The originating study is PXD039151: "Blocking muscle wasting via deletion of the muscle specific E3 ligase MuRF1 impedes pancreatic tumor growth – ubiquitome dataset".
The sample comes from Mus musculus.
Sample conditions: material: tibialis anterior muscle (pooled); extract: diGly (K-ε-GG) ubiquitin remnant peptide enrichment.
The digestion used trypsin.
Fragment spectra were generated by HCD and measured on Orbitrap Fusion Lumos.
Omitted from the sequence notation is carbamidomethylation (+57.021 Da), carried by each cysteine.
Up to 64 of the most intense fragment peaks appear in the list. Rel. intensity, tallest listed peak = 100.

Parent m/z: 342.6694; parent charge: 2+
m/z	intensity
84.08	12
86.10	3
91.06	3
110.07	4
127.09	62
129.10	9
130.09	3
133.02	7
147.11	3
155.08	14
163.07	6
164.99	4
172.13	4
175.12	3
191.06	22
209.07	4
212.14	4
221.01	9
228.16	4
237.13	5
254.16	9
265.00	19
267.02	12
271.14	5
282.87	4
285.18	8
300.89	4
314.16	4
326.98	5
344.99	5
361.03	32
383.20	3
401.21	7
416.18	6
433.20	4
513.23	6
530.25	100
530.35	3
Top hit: PGPDGNK
Confidence in the match: leaning
Runners-up: n/a
Measured neutral mass: 683.324 Da
Peak assignments:
y5 530.25
a2 127.09
b2 155.08
imm K-NH3 84.08
y1-H2O 129.10
y4-NH3 416.18
y5-NH3 513.23
y4 433.20
y1-NH3 130.09
y1 147.11